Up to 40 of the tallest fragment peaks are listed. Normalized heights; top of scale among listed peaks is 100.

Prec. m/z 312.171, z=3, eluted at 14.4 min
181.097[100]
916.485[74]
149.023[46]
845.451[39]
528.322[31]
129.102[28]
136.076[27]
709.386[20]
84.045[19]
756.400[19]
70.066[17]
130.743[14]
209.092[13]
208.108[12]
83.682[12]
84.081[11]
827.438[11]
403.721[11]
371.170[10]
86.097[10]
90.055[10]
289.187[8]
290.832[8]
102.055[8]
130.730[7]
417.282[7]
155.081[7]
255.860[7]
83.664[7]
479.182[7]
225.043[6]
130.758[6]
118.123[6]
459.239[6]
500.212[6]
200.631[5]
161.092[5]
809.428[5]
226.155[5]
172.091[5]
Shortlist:
* QPYEKKAA	very high
Calculated monoisotopic mass: 933.4920 Da
Intensity explained: 40%
Bond coverage: 6 of 7
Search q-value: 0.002
Identified fragments: 70.07 (imm(P)), 84.05 (imm(E-H2O)), 84.08 (imm(K-NH3)), 90.06 (y1), 102.06 (imm(E)), 136.08 (imm(Y)), 161.09 (y2), 200.63 (y4-NH3²⁺), 208.11 (b2-H2O), 209.09 (b2-NH3), 289.19 (y3), 371.17 (b3-H2O), 403.72 (y7²⁺), 417.28 (y4), 500.21 (b4-H2O), 709.39 (y6), 756.40 (b6-H2O), 827.44 (b7-H2O), 845.45 (b7)

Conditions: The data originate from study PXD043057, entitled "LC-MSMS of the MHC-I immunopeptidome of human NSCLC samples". Species of origin: Homo sapiens. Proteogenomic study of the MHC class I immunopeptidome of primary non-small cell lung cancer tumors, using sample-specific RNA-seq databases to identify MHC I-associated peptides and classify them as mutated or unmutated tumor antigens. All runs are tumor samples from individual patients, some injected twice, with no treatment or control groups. Sample details: material: lung tumor tissue; clinical group: non-small cell lung carcinoma; extract: MHC class I immunoprecipitation (W6/32), eluted peptides. Sample preparation did not include digestion with a protease. Instrument | orbitrap.